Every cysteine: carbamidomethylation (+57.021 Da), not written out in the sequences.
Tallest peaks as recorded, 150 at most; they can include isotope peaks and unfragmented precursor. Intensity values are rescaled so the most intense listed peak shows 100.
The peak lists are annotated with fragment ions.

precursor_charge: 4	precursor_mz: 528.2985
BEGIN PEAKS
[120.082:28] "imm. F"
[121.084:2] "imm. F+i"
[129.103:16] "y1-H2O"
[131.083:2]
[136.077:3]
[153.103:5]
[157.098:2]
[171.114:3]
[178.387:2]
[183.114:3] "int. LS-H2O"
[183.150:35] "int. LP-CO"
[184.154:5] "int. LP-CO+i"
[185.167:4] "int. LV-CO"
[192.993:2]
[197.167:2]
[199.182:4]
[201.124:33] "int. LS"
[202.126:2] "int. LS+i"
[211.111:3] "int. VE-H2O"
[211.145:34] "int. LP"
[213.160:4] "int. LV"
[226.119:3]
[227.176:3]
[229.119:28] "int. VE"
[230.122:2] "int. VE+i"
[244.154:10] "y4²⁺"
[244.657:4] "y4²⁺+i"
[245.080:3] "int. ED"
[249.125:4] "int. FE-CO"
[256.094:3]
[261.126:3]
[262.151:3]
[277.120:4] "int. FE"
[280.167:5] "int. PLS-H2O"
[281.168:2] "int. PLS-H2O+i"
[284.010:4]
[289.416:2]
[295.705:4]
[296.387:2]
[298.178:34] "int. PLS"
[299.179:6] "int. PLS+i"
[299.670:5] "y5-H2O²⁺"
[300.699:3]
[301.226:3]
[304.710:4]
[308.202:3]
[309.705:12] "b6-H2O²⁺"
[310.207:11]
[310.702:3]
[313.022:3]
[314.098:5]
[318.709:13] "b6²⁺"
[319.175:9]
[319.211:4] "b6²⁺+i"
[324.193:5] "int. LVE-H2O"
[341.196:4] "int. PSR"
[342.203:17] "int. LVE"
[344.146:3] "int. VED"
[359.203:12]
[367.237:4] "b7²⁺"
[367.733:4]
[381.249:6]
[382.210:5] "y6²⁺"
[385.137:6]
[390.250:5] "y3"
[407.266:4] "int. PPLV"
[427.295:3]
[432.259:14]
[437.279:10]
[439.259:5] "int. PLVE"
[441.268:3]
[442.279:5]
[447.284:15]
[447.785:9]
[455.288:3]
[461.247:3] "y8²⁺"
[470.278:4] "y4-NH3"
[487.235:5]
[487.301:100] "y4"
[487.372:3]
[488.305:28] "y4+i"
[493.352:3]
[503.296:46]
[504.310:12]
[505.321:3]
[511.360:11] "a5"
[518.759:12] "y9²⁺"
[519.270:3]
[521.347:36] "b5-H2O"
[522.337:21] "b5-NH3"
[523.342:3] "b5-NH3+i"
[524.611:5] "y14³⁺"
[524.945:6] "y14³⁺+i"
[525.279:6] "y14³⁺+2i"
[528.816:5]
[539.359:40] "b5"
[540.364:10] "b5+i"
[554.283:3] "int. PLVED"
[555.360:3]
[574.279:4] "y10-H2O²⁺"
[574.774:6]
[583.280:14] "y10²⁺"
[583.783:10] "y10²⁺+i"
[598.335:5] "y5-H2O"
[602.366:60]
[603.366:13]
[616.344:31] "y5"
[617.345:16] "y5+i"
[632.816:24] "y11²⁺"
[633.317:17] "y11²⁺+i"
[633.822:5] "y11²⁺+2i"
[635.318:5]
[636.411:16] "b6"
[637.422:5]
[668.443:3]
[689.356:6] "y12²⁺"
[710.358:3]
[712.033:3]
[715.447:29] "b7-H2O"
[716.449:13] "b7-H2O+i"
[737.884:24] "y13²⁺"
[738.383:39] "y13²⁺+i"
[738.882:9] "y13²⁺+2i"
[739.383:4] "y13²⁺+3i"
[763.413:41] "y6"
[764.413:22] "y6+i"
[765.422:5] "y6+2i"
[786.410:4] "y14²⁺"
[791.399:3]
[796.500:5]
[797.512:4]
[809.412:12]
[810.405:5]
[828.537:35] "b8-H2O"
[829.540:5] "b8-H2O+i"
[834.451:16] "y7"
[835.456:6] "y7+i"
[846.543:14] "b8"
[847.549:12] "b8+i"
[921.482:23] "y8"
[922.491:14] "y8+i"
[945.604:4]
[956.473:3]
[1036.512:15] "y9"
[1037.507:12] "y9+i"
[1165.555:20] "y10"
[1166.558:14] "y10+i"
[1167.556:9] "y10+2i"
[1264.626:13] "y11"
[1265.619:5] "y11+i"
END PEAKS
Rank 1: KLPLSPPLVEDSAFEPSRK (99%)
Modifications: none; Chemical formula: C96H156N24O29; Calculated mass: 2109.1470 Da; Error: +8.5 ppm; Bond coverage: 12 of 18; Source protein: Molybdopterin synthase catalytic subunit (MOCS2, O96007); Position in protein: 16-34; Protein's organism: Homo sapiens; Neutral mass: 2109.165 Da

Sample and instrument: Species: Homo sapiens. Which fragmentation method? HCD.